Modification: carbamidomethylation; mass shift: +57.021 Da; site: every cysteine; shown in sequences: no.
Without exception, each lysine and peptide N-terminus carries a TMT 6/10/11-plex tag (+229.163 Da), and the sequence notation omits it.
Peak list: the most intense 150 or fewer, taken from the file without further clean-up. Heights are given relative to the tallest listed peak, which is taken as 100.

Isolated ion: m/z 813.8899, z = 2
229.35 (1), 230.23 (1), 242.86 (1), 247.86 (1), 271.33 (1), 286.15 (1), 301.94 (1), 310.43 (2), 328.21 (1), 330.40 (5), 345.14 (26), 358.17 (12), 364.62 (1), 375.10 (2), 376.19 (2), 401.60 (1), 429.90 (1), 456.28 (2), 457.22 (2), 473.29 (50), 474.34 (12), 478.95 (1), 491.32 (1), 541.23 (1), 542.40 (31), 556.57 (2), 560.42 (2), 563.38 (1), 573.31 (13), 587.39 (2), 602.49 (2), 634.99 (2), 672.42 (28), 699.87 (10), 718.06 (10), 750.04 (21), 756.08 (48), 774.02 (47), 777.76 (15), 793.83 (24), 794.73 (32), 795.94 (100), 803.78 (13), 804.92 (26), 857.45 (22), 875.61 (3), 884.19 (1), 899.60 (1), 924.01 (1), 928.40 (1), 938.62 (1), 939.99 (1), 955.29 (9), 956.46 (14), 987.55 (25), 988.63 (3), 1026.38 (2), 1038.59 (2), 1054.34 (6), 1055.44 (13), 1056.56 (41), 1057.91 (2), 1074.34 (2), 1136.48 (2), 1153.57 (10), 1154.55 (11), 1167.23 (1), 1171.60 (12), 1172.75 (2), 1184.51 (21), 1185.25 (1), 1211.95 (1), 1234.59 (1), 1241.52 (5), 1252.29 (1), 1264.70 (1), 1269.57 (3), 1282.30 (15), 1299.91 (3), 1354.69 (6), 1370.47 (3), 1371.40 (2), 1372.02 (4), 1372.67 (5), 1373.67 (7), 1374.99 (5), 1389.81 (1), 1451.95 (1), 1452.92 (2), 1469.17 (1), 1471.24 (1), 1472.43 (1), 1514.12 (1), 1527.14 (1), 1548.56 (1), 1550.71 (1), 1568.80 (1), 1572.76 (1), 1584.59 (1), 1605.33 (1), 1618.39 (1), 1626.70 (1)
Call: QDS(+79.97)WEVVEGLR
Chance of being right: 99%
PTMs: phosphorylation on S3
Chemical formula: C65[13C]4H109N17[15N]O25P
Error: -0.1 ppm
Source protein: Oxysterol-binding protein-related protein 3 (OSBPL3, Q9H4L5)
Protein positions: 32-42
Species: Homo sapiens
Order not fixed by the main ion series: W4-E5, G9-R11
Fragment ions: 330.40 a1+, 345.14 y3+, 358.17 b1+, 473.29 b2+, 542.40 b3-H3PO4+, 573.31 y5+, 672.42 y6+, 804.92 parent-H2O++, 857.45 b5-H3PO4+, 955.29 b5+, 956.46 b6-H3PO4+, 987.55 y8+, 988.63 y8+ isotope, 1026.38 a6+, 1054.34 b6+, 1055.44 b7-H3PO4+, 1056.56 y9-H3PO4+, 1153.57 b7+, 1154.55 y9+, 1171.60 y10-H3PO4+, 1172.75 y10-H3PO4+ isotope, 1184.51 b8-H3PO4+, 1241.52 b9-H3PO4+, 1269.57 y10+, 1354.69 b10-H3PO4+

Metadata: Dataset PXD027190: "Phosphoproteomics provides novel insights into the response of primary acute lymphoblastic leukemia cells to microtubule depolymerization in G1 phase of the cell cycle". The sample was obtained from Homo sapiens. Sample details: strain: ALL-5 primary acute lymphoblastic leukemia cells; material: cells (G1 phase, elutriated); health: acute lymphoblastic leukemia; medium: Iscove's Modified Dulbecco's Medium with supplements; extract: phosphopeptide enriched (TiO2 and Fe-NTA). enzyme=trypsin. Run on Orbitrap Fusion Lumos. Fragment m/z values are accurate only to about 0.5.